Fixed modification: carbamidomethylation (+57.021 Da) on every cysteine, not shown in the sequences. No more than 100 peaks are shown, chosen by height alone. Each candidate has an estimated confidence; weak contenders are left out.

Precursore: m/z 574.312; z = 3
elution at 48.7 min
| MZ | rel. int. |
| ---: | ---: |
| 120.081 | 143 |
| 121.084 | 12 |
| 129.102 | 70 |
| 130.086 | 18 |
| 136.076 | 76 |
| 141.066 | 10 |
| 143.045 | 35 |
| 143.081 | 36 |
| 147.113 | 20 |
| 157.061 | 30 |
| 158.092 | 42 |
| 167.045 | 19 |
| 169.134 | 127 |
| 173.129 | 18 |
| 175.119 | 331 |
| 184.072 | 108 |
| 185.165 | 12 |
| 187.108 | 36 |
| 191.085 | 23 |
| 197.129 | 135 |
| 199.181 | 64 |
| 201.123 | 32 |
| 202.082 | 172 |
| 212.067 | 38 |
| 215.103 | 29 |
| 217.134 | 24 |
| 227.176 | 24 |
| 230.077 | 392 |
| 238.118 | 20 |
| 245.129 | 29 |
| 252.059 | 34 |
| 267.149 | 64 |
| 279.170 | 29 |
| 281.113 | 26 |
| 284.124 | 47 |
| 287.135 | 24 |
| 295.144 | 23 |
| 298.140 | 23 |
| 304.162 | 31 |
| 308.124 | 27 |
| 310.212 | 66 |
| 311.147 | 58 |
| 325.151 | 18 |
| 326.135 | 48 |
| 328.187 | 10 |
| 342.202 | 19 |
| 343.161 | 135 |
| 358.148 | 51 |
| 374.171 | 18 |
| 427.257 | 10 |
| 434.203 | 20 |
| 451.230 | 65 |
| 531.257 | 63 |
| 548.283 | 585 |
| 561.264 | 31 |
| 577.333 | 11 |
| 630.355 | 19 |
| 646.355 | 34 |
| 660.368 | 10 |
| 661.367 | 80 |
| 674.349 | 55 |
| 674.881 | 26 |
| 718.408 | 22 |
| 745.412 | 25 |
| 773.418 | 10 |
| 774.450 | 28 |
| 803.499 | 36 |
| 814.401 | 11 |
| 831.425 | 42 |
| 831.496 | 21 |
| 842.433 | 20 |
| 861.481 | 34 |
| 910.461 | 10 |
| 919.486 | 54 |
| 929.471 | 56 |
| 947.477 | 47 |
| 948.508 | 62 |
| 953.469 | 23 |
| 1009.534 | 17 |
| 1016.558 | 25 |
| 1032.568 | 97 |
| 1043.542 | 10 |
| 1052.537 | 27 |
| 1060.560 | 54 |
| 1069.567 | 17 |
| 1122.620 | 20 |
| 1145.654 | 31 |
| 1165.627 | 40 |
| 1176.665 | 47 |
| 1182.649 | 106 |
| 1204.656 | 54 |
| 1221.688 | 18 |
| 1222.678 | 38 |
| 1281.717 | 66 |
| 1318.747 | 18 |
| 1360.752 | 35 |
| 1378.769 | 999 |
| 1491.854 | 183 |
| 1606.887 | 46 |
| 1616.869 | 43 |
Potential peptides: unassigned
Precursor neutral mass: 1719.914 Da

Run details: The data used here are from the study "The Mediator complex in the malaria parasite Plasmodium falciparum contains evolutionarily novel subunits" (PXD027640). Organism(s): Plasmodium falciparum 3D7. Experimental condition: strain: 3D7; genotype: PfMed31 HA-tagged; treatment: bait: PfMed31-HA. The proteins underwent trypsin digestion. Data were collected on Q Exactive.